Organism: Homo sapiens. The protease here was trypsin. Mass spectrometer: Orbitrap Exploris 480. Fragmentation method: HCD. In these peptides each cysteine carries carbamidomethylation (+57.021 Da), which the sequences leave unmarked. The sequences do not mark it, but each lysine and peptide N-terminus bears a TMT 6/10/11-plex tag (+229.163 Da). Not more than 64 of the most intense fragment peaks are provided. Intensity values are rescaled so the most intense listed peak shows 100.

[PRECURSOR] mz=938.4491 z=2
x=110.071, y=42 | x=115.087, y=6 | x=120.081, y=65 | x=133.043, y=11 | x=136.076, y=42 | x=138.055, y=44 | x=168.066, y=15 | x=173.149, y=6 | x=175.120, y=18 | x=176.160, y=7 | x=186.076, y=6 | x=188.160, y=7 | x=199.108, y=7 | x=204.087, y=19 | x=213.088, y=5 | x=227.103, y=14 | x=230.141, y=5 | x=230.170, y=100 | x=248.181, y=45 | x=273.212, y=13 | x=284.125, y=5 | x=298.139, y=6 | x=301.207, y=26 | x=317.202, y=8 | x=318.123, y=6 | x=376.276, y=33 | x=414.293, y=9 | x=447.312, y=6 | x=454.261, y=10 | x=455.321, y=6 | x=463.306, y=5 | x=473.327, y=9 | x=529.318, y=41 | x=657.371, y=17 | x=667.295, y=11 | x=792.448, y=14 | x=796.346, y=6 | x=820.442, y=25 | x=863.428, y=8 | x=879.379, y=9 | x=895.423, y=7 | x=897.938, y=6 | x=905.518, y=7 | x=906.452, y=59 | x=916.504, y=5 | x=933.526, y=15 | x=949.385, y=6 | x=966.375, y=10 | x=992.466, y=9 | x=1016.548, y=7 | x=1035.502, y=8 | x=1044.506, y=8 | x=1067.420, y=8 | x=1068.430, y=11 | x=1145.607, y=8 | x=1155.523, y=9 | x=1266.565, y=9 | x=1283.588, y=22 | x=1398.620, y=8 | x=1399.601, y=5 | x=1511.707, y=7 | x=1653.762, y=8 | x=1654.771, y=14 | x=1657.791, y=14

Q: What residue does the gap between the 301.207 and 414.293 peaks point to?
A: The difference is 113.086, which corresponds to leucine or isoleucine (L/I), residue mass 113.084.

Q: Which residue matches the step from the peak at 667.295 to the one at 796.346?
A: Observed difference: 129.051. Matching residue: glutamate (E). Residue mass: 129.043.

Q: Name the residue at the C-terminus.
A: The residue is arginine (R).

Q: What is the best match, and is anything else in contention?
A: ALDQYLM[Oxidation]EFNACR [confident, 99%]

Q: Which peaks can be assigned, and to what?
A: 175.12 [y1] | 667.30 [y5] | 796.35 [y6] | 301.21 [b1] | 414.29 [b2] | 529.32 [b3] | 657.37 [b4] | 820.44 [b5] | 933.53 [b6] | 318.12 [y2-NH3] | 879.38 [y7-CH4SO] | 992.47 [y8-CH4SO] | 1155.52 [y9-CH4SO] | 1283.59 [y10-CH4SO] | 1398.62 [y11-CH4SO] | 1511.71 [y12-CH4SO] | 916.50 [b6-NH3] | 1145.61 [b8-CH4SO] | 273.21 [a1] | 792.45 [a5] | 906.45 [parent-CH4SO++] | 120.08 [immonium F] | 133.04 [immonium C(cam)] | 136.08 [immonium Y] | 230.17 [intact tag]

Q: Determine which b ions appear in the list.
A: b1, b2, b3, b4, b5 and b6.

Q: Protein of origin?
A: Complement component C8 alpha chain (C8A, P07357), residues 486 to 498.